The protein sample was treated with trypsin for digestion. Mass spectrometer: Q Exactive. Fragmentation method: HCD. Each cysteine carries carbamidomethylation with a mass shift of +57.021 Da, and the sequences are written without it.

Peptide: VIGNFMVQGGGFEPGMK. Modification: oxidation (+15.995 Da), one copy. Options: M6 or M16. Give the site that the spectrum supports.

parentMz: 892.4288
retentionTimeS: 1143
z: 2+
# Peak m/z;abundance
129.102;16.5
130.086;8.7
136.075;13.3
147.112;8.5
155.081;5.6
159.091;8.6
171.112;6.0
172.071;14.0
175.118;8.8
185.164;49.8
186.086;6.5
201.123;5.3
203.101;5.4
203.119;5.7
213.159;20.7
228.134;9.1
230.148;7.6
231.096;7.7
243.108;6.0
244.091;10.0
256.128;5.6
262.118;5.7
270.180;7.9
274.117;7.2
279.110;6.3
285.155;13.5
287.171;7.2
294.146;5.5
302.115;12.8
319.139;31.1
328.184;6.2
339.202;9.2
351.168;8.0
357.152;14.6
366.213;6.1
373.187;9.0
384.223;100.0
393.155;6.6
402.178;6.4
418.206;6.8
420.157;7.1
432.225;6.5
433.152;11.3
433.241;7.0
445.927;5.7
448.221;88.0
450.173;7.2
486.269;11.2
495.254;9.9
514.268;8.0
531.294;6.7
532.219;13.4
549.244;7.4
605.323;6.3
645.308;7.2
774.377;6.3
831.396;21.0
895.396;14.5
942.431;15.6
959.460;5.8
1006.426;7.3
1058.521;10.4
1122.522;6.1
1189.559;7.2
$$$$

Localization to M16 is in line with y3 at 351.168, y4 at 448.221 and y9 at 895.396; localization to M6 is not. The site of modification is M16; the peptide is VIGNFMVQGGGFEPGM(+15.99)K.

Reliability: very high, 99%
Interpreted peaks:
- y1, 147.112
- y2, 294.146
- y3, 351.168
- y4, 448.221
- y9, 895.396
- y11, 1122.522
- b2, 213.159
- b3, 270.180
- b4, 384.223
- b5, 531.294
- y1-18, 129.102
- y1-17, 130.086
- y2-64, 230.148
- y3-64, 287.171
- y8-64, 774.377
- y9-64, 831.396
- y10-64, 959.460
- y10-17, 1006.426
- y11-64, 1058.521
- y12-64, 1189.559
- b4-18, 366.213
- b5-17, 514.268
- b6-17, 645.308
- a2, 185.164
- internal-PG, 155.081
- internal-IG, 171.112
- internal-GN, 172.071
- internal-QG, 186.086
- internal-VQ, 228.134
- internal-QGG, 243.108
- internal-NF, 262.118
- internal-IGN, 285.155
- internal-PGM(+15.99), 302.115
- internal-GNF, 319.139
- internal-NFM, 393.155
- internal-IGNF, 432.225